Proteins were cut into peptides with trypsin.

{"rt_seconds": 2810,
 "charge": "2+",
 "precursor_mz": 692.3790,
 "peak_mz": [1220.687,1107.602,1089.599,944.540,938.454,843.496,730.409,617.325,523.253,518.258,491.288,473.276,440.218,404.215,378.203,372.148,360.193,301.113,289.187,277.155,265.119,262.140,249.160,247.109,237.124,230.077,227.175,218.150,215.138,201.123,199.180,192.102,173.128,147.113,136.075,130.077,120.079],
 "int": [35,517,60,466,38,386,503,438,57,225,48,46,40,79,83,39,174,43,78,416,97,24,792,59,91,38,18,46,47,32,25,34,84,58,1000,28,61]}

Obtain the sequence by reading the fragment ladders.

Precursor neutral mass is 1382.743 Da (m/z 692.3790, charge state 2+).

y ions, from the C-terminus, starting at water plus a proton (19.018):
y1 147.113: +128.095 = K
y2 218.150: +71.037 = A
y3 289.187: +71.037 = A
y4 404.215: +115.028 = D
y5 518.258: +114.043 = N
y6 617.325: +99.067 = V
y7 730.409: +113.084 = L/I
y8 843.496: +113.087 = L/I
y9 944.540: +101.044 = T
y10 1107.602: +163.062 = Y
y11 1220.687: +113.085 = L/I
The gap from the last y ion to the whole peptide (MH+) is 163.06, which corresponds to Y

b series from the N-terminal end, starting value H+ (1.007):
b2 277.155: +276.148 = maybe L/I + Y; order not shown
b3 440.218: +163.063 = Y

YLYTLIVNDAAK matches; calculated mass 1382.745 Da. The mass differences alone cannot distinguish L from I.

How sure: near certain
Fragment annotation: 136.075 immonium Y; 147.113 y1; 199.180 internal-LI-CO; 201.123 y2-NH3; 215.138 internal-TL; 218.150 y2; 227.175 internal-LI; 230.077 internal-ND; 237.124 internal-YT-CO; 247.109 internal-YT-H2O; 249.160 a2; 265.119 internal-YT; 277.155 b2; 289.187 y3; 301.113 internal-NDA; 360.193 internal-LYT-H2O; 378.203 internal-LYT; 404.215 y4; 440.218 b3; 491.288 internal-LYTL; 518.258 y5; 523.253 b4-H2O; 617.325 y6; 730.409 y7; 843.496 y8; 944.540 y9; 1089.599 y10-H2O; 1107.602 y10; 1220.687 y11